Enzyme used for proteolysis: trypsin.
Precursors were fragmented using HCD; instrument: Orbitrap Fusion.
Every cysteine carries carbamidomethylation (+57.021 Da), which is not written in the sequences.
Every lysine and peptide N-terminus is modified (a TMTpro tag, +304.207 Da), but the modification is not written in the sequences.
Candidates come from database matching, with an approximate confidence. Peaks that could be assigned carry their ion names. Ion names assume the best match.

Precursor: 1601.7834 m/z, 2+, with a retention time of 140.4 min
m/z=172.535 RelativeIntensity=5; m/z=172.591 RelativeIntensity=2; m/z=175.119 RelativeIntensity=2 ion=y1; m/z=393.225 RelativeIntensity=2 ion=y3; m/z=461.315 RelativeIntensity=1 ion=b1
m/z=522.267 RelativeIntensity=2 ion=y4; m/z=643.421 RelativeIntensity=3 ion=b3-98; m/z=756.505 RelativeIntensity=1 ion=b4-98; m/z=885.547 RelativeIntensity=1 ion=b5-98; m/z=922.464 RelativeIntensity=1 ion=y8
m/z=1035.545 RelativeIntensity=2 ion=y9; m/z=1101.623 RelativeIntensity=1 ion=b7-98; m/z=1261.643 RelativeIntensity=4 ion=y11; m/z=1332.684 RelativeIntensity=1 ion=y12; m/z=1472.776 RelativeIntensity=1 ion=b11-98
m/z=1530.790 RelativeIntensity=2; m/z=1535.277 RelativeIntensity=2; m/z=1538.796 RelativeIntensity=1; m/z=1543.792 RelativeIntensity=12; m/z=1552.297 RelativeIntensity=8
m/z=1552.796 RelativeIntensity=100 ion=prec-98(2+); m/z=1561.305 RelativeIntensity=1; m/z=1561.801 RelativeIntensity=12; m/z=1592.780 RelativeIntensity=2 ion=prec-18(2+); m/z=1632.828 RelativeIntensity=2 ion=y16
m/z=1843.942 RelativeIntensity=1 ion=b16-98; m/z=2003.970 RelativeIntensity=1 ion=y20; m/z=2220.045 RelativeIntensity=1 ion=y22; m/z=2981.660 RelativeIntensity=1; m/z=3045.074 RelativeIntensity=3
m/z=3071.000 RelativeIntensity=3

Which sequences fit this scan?
RLS(ph)LESEGANEGATAAPELSALEEAFR
P(correct): 0.98

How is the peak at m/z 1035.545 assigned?
That's y9 at m/z 1035.545, in other words the last 9 residues (LSALEEAFR), charge 1+.